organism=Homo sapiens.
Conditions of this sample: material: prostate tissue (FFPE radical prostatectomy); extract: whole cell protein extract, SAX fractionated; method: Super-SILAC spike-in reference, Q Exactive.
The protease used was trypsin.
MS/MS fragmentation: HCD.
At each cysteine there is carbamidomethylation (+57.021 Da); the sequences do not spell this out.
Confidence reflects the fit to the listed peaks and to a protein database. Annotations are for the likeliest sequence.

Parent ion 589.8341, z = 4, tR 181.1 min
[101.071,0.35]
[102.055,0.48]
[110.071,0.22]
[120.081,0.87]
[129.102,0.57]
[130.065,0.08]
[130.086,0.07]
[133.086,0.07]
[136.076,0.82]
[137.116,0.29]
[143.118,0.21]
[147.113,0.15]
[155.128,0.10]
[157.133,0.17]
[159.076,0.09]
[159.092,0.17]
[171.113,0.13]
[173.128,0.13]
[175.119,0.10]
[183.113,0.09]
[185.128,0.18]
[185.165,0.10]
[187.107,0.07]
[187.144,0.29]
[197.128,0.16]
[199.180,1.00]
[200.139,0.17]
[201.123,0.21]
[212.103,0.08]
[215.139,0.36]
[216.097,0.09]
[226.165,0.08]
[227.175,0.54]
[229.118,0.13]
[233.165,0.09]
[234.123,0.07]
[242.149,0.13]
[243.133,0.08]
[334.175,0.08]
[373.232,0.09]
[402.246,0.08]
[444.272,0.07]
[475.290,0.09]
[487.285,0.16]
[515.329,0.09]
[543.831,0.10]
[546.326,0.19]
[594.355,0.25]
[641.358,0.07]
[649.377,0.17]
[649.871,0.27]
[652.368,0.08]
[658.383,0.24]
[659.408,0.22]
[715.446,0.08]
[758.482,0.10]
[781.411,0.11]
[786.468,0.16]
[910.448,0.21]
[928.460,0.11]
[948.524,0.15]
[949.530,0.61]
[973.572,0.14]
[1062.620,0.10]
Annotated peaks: 147.113: y1 +K, 475.290: y4 +AKE, 546.326: y5 +A, 659.408: y6 +L, 758.482: y7 +V, 973.572: y9 +SQ, 487.285: y9 2+, 543.831: y10 2+ +L, 594.355: y11 2+ +T, 658.383: y12 2+ +Q, 243.133: b2 +EL, 928.460: b8, 129.102: y1-H2O, 130.086: y1-NH3, 649.377: y12-H2O 2+, 649.871: y12-NH3 2+, 652.368: b6-H2O, 781.411: b7-H2O, 910.448: b8-H2O, 102.055: a1, 215.139: a2, 101.071: immonium Q
Sequence: ELAKVEEEIQTLSQVLAAKEK
P(correct): 99%
Error: +7.5 ppm
Share of listed intensity explained: 35%
Protein: Tumor protein D52 (TPD52, P55327)
Measured neutral mass: 2355.307 Da
Order not shown by the fragments: E1-L2, A3-E8, S13-Q14, A18-E20